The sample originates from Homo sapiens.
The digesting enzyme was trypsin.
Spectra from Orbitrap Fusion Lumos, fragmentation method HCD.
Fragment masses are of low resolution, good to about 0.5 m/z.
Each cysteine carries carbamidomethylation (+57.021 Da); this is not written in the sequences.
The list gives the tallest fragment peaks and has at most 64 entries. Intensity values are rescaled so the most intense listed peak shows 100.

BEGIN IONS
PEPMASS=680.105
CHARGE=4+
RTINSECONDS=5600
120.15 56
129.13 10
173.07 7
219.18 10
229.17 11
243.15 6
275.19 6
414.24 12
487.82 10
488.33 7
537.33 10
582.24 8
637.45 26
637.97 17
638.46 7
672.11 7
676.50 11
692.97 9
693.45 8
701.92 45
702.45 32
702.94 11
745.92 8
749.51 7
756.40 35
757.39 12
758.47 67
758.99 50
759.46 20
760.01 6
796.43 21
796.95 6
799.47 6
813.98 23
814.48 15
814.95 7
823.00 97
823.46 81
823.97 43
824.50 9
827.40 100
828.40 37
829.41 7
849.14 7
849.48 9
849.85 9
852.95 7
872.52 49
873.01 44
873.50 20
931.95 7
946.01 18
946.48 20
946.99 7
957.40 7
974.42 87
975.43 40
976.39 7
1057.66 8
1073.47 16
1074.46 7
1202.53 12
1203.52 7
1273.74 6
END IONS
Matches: unassigned